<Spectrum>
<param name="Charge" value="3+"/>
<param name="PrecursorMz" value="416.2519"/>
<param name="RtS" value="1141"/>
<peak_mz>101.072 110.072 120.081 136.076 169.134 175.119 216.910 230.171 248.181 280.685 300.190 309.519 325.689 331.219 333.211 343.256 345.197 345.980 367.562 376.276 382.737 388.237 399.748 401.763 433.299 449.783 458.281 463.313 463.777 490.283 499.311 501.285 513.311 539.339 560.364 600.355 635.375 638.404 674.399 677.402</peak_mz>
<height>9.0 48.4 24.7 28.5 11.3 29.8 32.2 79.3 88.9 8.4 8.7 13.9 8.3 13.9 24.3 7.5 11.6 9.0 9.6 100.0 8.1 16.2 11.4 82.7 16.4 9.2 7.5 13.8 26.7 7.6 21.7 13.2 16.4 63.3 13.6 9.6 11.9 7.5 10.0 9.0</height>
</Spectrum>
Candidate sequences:
  [TMT6plex]-SPSVSPSK[TMT6plex] 0.95
Mods: a TMT 6/10/11-plex tag on the N-terminus and a TMT 6/10/11-plex tag on K8; Formula: C49[13C]8H97N11[15N]2O17; Calculated mass: 1245.7334 Da; Error: +0.3 ppm; Explained intensity: 25%; Backbone bonds with an ion: 5 of 7; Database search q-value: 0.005; Measured neutral mass: 1245.734 Da; Stretches of unproven order: S1-S3
Interpreted peaks: 230.171 whole tag; 280.685 y3++; 376.276 y1; 463.313 y2; 501.285 b3; 560.364 y3; 600.355 b4

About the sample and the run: The material is from Rattus norvegicus. Sample details: material: adenohypophysis; multiplexed conditions: negative control and GnRH (gonadorelin) treated. Proteolytic enzyme: trypsin. The peptide ions were fragmented by HCD; the mass spectrometer was Q Exactive HF.